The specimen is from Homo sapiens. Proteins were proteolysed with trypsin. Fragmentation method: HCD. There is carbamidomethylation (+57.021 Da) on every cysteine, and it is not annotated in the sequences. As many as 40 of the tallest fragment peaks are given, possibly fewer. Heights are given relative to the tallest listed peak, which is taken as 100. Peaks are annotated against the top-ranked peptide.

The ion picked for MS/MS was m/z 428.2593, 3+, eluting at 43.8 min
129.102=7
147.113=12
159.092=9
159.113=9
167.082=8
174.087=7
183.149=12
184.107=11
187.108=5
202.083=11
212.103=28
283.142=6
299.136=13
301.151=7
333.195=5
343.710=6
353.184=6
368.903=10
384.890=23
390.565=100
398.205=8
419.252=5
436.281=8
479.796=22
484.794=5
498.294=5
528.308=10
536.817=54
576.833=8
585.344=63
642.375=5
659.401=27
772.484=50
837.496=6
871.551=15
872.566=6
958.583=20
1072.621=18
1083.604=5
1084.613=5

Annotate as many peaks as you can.
390.57 y10+++, 585.34 y10++, 536.82 y9++, 772.48 y6, 212.10 internal PN, 659.40 y5, 479.80 y8++, 958.58 y8, 1072.62 y9, 871.55 y7, 299.14 internal PNS, 183.15 a2, 147.11 y1, 202.08 internal NS, 184.11 internal PN-CO, 528.31 y9-NH3++, 159.11 internal SV-CO, 159.09 immonium W, 398.21 internal PNSV, 576.83 y10-NH3++, 436.28 y7++, 129.10 y1-H2O, 301.15 internal NSV, 174.09 internal NS-CO, 283.14 internal NSV-H2O, 837.50 b8, 333.20 y2, 419.25 b8++, 642.38 y5-NH3, 187.11 internal SV

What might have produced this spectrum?
  LPNSVLGRIWK - 0.99